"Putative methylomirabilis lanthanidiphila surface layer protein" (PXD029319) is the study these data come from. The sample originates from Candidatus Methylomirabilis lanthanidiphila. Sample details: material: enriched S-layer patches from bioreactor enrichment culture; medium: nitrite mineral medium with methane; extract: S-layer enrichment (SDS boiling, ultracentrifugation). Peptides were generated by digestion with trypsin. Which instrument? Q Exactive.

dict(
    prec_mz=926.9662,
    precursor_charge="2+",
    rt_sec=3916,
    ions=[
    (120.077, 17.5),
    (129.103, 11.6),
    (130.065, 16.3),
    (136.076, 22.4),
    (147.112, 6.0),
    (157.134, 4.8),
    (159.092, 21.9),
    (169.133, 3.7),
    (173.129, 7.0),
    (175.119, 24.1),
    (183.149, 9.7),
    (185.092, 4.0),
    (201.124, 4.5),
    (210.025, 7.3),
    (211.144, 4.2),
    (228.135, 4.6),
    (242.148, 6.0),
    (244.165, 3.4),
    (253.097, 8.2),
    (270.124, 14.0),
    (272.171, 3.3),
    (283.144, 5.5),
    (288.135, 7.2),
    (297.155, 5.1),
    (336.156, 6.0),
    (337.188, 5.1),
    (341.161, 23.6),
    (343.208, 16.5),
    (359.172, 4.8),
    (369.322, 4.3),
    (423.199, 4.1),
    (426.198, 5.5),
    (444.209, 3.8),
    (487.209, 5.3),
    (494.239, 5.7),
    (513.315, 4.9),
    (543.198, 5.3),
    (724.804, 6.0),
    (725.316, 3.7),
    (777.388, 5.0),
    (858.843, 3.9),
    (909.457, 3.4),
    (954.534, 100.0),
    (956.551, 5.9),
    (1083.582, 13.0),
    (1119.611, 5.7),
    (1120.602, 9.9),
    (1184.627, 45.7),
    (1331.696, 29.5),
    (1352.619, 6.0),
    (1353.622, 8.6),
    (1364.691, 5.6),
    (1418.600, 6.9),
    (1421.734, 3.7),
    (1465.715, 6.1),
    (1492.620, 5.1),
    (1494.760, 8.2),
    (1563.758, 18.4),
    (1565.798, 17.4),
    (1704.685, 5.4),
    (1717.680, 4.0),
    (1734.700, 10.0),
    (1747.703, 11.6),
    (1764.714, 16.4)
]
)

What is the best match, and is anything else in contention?
#1 WTAYFTEPTGSVGLPAR: 0.99

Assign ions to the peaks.
- 136.076: imm. Y
- 159.092: imm. W
- 175.119: y1
- 183.149: internal-LP-CO
- 211.144: internal-LP
- 270.124: b2-H2O
- 288.135: b2
- 336.156: internal-TAY
- 341.161: b3-H2O
- 343.208: y3
- 359.172: b3
- 513.315: y5
- 954.534: y10
- 1083.582: y11
- 1184.627: y12
- 1331.696: y13
- 1494.760: y14
- 1565.798: y15

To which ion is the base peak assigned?
Peak m/z 954.534 -> y10: the last 10 residues (PTGSVGLPAR), charge 1+.